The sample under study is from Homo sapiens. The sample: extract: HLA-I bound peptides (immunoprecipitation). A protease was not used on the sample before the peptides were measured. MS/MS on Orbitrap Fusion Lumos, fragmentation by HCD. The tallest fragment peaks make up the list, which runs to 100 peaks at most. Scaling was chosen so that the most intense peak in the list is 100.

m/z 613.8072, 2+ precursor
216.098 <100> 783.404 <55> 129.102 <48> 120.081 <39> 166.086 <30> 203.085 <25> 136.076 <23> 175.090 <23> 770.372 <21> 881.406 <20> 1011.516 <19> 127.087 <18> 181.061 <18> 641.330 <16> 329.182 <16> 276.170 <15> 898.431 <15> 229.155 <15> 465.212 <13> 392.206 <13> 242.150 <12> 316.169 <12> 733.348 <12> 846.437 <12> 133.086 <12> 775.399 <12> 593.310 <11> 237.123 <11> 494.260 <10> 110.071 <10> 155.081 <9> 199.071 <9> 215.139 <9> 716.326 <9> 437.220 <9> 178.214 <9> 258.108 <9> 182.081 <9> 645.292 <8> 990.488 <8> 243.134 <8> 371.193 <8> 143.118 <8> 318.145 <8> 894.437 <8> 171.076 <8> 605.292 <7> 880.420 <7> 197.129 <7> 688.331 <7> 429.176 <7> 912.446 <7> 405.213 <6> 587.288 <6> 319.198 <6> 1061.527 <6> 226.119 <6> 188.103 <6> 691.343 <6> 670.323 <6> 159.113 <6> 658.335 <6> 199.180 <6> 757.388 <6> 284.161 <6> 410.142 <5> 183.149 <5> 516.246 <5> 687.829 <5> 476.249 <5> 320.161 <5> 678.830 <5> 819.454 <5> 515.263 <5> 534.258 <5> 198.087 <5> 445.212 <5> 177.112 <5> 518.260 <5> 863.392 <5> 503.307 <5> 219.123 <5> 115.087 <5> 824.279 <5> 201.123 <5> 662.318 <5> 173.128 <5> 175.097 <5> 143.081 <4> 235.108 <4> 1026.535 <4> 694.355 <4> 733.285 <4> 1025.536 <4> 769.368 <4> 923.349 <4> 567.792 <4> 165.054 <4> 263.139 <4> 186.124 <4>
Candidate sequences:
1. SQIQEFKEAF [almost certain, 99%]
Modifications: none; Molecular formula: C56H83N13O18; Mass error: +1.6 ppm; Matched intensity: 37%; Cleavages seen: 7 of 9; Measured neutral mass: 1225.600 Da; Order not shown by the fragments: S1-Q2, K7-E8
What each peak is: 216.10 -> b2; 120.08 -> imm F; 166.09 -> y1; 770.37 -> y6; 881.41 -> y7-NH3; 1011.52 -> y8; 641.33 -> y5; 329.18 -> b3; 898.43 -> y7; 733.35 -> b6; 237.12 -> y2; 494.26 -> y4; 199.07 -> b2-NH3; 716.33 -> b6-NH3; 990.49 -> b8; 371.19 -> internal IQE; 605.29 -> precursor-NH3^2; 880.42 -> y7-H2O; 405.21 -> internal EFK; 1061.53 -> b9; 188.10 -> a2; 476.25 -> y4-H2O; 534.26 -> internal EFKE; 198.09 -> b2-H2O; 518.26 -> internal IQEF